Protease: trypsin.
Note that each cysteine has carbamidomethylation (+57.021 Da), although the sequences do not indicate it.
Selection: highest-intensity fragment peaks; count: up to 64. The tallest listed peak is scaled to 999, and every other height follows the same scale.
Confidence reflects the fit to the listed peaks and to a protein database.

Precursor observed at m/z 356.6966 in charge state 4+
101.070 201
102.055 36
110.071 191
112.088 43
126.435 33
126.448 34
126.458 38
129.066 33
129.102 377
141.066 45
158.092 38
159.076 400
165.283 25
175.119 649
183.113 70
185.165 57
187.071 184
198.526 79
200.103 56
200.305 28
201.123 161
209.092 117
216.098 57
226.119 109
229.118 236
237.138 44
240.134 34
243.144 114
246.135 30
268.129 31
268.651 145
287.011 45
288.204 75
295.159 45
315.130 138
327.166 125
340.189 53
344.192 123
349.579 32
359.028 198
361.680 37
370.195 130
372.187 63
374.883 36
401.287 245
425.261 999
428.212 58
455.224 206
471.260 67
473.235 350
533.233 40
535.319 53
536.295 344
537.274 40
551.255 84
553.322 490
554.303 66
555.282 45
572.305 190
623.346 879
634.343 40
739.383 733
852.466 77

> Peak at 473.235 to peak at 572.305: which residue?
The spacing of 99.070 matches valine (V), whose residue mass is 99.068.

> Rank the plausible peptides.
  TNKEVIDAQLHR (0.98)

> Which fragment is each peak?
- imm. Q, 101.070
- imm. E, 102.055
- imm. H, 110.071
- imm. R-NH3, 112.088
- y1-NH3, 158.092
- internal DA-CO, 159.076
- y1, 175.119
- internal DA, 187.071
- internal AQ, 200.103
- internal EV-CO, 201.123
- b2, 216.098
- internal EV, 229.118
- internal NK, 243.144
- y4-NH3(2+), 268.651
- internal DAQ, 315.130
- b3-NH3, 327.166
- b3, 344.192
- y6-NH3(2+), 361.680
- y6(2+), 370.195
- internal NKE, 372.187
- y3, 425.261
- internal IDAQ, 428.212
- b4-H2O, 455.224
- b4, 473.235
- y4-NH3, 536.295
- y4, 553.322
- b5-NH3, 555.282
- b5, 572.305
- y6, 739.383
- y7, 852.466

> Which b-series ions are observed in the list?
b2, b3, b4 and b5.

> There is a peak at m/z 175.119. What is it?
The signal at m/z 175.119 is annotated y1: the last residue (R), charge 1+.